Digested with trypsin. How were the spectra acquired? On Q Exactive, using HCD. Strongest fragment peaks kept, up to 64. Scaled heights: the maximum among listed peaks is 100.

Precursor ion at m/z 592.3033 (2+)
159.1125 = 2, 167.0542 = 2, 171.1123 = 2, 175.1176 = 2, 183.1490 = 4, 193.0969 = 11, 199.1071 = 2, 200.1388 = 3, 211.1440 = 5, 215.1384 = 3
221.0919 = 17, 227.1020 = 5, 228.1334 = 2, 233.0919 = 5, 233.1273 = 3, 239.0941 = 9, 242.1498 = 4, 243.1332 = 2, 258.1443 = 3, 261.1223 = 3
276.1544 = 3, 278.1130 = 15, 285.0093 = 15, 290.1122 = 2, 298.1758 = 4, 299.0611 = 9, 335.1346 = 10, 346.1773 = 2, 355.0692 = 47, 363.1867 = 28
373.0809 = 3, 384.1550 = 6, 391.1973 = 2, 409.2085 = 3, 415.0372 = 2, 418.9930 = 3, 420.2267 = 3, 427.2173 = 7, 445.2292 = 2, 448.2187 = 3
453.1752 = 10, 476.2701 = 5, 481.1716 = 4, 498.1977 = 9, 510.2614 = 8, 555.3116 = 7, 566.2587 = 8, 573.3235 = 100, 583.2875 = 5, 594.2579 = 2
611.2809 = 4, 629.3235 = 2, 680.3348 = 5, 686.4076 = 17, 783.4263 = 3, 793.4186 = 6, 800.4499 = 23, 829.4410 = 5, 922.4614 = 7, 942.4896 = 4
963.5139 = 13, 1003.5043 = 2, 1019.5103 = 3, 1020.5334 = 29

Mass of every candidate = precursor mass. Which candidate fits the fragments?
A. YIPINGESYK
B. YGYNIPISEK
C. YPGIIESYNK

The peptide is YGYNIPISEK (B). The matched b and y ions number 1 for A, 12 for B and 2 for C.

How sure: firm, 99%
Annotated peaks: internal IP-CO (183.1490), a2 (193.0969), internal NI-CO (200.1388), internal IP (211.1440), b2 (221.0919), internal NI (228.1334), y2-H2O (258.1443), y2 (276.1544), internal YN (278.1130), internal PIS (298.1758), internal GYN (335.1346), y3 (363.1867), b3 (384.1550), internal YNI (391.1973), internal PISE (427.2173), internal GYNI (448.2187), y4 (476.2701), b4-NH3 (481.1716), b4 (498.1977), y5-H2O (555.3116), y5 (573.3235), a5 (583.2875), b5-NH3 (594.2579), b5 (611.2809), y6 (686.4076), y7-NH3 (783.4263), y7 (800.4499), y8 (963.5139), y9-NH3 (1003.5043), y9 (1020.5334)